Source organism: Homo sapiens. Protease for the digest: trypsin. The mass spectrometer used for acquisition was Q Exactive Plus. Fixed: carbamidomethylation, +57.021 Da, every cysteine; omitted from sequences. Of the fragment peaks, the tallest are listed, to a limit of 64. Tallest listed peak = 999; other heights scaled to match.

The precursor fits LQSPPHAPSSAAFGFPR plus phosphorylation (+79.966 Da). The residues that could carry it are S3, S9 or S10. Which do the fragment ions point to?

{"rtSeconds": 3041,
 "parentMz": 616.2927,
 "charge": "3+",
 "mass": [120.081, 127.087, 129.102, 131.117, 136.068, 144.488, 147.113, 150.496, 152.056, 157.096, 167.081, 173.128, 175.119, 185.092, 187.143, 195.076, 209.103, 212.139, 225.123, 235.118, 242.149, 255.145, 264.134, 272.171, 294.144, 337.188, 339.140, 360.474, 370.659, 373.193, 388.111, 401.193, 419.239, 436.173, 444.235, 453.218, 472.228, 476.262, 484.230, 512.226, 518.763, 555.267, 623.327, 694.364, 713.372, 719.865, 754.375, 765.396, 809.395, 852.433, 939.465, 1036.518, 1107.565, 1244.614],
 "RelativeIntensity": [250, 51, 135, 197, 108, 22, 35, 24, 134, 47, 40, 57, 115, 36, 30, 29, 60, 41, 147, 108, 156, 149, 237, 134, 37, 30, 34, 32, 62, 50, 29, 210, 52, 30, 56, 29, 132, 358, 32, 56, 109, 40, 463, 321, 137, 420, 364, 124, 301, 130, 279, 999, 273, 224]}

Agreement with y14 2+ at 719.865, y9 at 939.465 and y10 at 1036.518 is found for S3 but not for S9. The ions y14 2+ at 719.865, y9 at 939.465 and y10 at 1036.518 fit S3 and not S10. The site is S3, and the peptide is written LQS[+79.9663]PPHAPSSAAFGFPR.

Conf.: 0.99
Peak annotations: y10 at 1036.518 | y5 at 623.327 | y14 2+ at 719.865 | y15-H3PO4 2+ at 754.375 | y4 at 476.262 | y6 at 694.364 | y9 at 939.465 | Imm-F at 120.081 | y12 at 1244.614 | b2 at 242.149 | y2-NH3 at 255.145 | b2-NH3 at 225.123 | b7-H3PO4 at 713.372 | y2 at 272.171 | y8 at 852.433 | y7 at 765.396 | y1 at 175.119 | y10 2+ at 518.763 | int(PH) at 235.118 | b6 2+ at 370.659 | int(HA) at 209.103 | y3 at 419.239 | int(PS-CO) at 157.096 | int(PS-H2O) at 167.081 | int(PS) at 185.092